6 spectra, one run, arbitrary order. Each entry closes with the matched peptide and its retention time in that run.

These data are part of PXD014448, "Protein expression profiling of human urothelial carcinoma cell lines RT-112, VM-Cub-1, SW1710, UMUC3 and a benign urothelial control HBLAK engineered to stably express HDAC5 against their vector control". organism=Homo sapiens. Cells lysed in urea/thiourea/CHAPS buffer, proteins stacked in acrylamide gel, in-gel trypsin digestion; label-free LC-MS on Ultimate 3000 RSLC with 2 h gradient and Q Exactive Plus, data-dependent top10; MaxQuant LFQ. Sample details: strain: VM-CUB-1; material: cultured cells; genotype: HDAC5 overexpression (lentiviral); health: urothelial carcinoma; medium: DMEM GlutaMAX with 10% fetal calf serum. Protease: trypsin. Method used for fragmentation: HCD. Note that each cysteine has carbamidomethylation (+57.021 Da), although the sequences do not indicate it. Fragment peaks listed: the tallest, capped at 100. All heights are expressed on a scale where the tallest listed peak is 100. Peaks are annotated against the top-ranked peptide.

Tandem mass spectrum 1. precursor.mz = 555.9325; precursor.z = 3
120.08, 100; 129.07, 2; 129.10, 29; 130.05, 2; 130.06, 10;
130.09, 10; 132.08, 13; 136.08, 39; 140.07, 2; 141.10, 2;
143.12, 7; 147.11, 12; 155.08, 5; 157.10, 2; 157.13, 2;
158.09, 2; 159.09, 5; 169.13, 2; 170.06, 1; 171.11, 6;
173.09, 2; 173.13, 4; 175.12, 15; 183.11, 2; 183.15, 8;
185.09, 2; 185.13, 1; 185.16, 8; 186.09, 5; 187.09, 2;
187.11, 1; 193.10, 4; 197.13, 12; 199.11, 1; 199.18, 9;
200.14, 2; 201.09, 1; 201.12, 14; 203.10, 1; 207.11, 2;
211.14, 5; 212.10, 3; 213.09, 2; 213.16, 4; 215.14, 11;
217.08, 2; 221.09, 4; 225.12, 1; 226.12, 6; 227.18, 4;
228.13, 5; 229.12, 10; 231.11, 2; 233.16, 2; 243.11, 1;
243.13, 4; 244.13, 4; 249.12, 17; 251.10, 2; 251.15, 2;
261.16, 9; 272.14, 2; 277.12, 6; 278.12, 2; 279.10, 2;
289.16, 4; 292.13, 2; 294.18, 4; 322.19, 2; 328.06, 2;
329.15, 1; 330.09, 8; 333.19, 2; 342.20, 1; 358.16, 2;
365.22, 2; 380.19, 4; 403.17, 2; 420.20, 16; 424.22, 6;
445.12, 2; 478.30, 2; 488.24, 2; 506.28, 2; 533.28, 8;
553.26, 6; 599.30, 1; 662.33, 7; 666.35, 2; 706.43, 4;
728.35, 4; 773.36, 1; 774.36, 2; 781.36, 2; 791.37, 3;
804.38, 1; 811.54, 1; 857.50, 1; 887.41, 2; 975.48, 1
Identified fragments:
y1 +R: 175.12
y2 +N: 289.16
y3 +M: 420.20
y4 +I: 533.28
y5 +E: 662.33
y6 +E: 791.37
b2 +TP: 199.11
b6: 599.30
b7 +E: 728.35
y1-NH3: 158.09
y2-NH3: 272.14
y3-NH3: 403.17
y6-H2O: 773.36
b3-H2O: 294.18
a2: 171.11
Imm-F: 120.08
Potential peptides: {"TPLSEAEFEEIMNR": 0.99}
Eluted at 83.0 min

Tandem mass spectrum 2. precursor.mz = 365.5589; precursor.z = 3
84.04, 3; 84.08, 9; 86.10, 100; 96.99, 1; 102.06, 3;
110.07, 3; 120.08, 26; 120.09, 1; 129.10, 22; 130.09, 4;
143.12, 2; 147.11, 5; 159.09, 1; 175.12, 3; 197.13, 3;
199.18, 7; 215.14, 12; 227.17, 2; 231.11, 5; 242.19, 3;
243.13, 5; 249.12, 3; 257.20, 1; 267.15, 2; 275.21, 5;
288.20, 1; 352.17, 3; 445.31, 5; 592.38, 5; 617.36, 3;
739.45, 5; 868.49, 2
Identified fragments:
y1 +K: 147.11
y2 +K: 275.21
y4 +GL: 445.31
y5 +F: 592.38
y6 +F: 739.45
y7 +E: 868.49
b2 +IL: 227.17
y1-H2O: 129.10
y1-NH3: 130.09
y2-H2O: 257.20
a2: 199.18
internal-LE-CO: 215.14
internal-LK: 242.19
internal-LE: 243.13
internal-FFG: 352.17
Imm-E-H2O: 84.04
Imm-K-NH3: 84.08
Imm-L/I: 86.10
Imm-E: 102.06
Imm-F: 120.08
Potential peptides: {"ILEFFGLKK": 0.99}
Eluted at 57.6 min

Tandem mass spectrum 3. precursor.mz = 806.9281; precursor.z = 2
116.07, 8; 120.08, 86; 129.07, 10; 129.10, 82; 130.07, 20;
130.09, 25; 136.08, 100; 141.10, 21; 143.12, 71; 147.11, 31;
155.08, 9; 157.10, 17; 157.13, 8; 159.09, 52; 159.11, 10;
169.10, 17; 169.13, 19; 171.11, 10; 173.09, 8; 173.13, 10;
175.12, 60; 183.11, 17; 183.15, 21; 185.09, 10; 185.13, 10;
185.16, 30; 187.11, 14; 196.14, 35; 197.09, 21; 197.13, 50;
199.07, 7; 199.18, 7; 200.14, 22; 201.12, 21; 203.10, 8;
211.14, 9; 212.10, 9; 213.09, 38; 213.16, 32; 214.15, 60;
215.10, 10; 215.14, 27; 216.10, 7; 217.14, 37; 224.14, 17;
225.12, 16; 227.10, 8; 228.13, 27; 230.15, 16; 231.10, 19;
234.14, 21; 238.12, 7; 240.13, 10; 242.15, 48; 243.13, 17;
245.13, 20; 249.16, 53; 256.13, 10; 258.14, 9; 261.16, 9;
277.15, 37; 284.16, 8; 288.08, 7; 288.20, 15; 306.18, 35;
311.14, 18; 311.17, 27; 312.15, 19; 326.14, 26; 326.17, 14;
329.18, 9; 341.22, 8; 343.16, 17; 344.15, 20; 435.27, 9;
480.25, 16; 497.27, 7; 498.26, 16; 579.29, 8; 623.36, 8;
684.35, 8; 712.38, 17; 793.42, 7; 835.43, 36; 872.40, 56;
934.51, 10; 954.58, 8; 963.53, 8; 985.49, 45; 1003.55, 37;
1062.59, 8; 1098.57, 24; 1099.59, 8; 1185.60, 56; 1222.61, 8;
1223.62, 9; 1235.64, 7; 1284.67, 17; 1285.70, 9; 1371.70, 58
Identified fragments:
y1 +R: 175.12
y2 +L: 288.20
y3 +F: 435.27
y5 +YN: 712.38
y6 +C: 872.40
y7 +L: 985.49
y8 +L: 1098.57
y9 +S: 1185.60
y10 +V: 1284.67
y11 +S: 1371.70
b2 +QL: 242.15
b3 +S: 329.18
b2-H2O: 224.14
b2-NH3: 225.12
b3-H2O: 311.17
b3-NH3: 312.15
b5-H2O: 497.27
b5-NH3: 498.26
a2: 214.15
Imm-F: 120.08
Imm-Y: 136.08
Potential peptides: {"QLSVSLLCYNFLR": 0.99}
Eluted at 105.0 min

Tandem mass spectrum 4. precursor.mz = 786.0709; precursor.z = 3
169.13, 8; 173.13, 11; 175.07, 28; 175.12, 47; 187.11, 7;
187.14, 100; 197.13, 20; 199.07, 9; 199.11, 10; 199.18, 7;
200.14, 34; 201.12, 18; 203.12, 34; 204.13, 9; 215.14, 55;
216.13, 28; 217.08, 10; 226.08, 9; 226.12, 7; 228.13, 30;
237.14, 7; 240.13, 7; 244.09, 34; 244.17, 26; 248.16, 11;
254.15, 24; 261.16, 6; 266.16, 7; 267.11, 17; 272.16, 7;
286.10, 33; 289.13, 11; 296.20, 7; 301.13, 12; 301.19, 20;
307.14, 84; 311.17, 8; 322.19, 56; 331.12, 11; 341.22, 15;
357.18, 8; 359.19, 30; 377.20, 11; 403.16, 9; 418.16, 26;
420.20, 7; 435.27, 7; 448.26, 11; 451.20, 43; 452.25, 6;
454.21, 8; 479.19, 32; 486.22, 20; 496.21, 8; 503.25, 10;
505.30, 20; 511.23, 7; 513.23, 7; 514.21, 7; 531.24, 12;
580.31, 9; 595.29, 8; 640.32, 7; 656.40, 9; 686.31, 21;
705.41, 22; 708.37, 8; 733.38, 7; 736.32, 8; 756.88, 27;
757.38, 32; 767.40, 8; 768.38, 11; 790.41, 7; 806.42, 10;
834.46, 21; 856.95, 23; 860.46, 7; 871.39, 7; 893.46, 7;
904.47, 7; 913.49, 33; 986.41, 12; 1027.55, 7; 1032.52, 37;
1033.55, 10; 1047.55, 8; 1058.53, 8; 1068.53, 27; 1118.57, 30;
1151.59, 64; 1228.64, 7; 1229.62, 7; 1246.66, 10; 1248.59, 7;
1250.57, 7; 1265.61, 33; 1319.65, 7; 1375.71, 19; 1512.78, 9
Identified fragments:
y2 +TK: 248.16
y3 +E: 377.20
y4 +K: 505.30
y6 +SL: 705.41
y7 +E: 834.46
y11: 1246.66
y12 +E: 1375.71
y13 +H: 1512.78
y13++: 756.88
y14++ +V: 806.42
y15++ +T: 856.95
y16++ +L: 913.49
b2 +SS: 175.07
b4 +EN: 418.16
b5 +I: 531.24
y3-H2O: 359.19
y11-NH3: 1229.62
y16-H2O++: 904.47
b3-H2O: 286.10
b5-H2O: 513.23
b5-NH3: 514.21
a5: 503.25
internal-SEN: 331.12
internal-NIL: 341.22
internal-ENI: 357.18
y13++ M+1: 757.38
Potential peptides: {"SSENILTVHEQANVESLKETK": 0.99}
Eluted at 31.2 min

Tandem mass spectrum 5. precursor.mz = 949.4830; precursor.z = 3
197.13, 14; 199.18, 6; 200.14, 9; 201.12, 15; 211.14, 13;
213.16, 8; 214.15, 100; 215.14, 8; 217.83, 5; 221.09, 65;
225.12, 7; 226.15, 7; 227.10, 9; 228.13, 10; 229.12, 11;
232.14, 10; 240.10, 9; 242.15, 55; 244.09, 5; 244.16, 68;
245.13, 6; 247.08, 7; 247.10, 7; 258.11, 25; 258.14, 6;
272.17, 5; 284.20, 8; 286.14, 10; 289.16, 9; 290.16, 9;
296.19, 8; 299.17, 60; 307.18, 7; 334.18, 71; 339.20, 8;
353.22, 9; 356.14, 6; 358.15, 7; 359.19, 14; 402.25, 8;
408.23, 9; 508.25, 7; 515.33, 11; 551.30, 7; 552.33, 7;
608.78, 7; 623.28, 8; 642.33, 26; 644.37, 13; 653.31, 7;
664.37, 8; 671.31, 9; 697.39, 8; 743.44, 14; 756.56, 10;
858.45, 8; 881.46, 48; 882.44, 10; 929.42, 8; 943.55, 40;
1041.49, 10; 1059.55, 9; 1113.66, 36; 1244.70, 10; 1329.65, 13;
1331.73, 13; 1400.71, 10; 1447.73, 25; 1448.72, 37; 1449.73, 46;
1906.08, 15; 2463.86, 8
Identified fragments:
y2 +GR: 232.14
y4 +AV: 402.25
y5 +L: 515.33
y6 +E: 644.37
y7 +V: 743.44
y9 +SL: 943.55
y11 +GL: 1113.66
y12 +M: 1244.70
y13 +S: 1331.73
b2 +LQ: 242.15
b3 +G: 299.17
b11++: 608.78
b12 +I: 1329.65
b2-NH3: 225.12
a2: 214.15
internal-AVG: 228.13
internal-GLS: 258.14
internal-LAV: 284.20
Potential peptides: {"LQGTHYSVQSDIWSMGLSLVELAVGR": 0.90}
Eluted at 128.3 min

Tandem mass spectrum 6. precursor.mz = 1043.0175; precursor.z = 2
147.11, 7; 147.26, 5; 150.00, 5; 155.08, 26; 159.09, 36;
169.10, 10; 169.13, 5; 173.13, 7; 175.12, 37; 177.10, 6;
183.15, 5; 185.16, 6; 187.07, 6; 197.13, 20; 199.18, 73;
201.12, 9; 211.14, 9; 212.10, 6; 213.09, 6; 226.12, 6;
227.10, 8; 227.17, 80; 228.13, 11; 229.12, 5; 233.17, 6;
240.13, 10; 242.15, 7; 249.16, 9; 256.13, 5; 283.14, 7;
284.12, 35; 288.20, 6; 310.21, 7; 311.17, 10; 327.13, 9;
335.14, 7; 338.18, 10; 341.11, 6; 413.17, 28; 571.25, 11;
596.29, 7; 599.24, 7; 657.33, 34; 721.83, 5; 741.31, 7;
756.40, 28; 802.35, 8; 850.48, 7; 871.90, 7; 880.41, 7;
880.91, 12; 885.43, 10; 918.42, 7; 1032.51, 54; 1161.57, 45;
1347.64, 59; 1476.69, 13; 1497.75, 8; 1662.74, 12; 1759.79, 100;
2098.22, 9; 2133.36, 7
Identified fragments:
y1 +R: 175.12
y2 +Y: 338.18
y5 +TAF: 657.33
y6 +V: 756.40
y7 +E: 885.43
y8 +F: 1032.51
y9 +E: 1161.57
y10 +W: 1347.64
y11 +E: 1476.69
y13 +GE: 1662.74
y14 +P: 1759.79
y14++: 880.41
b2 +LL: 227.17
y14-NH3++: 871.90
a2: 199.18
internal-PG: 155.08
internal-VP-CO: 169.13
internal-VT-CO: 173.13
internal-GE: 187.07
internal-VP: 197.13
internal-VT: 201.12
internal-PGE: 284.12
internal-LVP: 310.21
internal-PGEE: 413.17
internal-PGEEW: 599.24
Imm-W: 159.09
y14++ M+1: 880.91
Potential peptides: {"LLVPGEEWEFEVTAFYR": 0.99}
Eluted at 118.8 min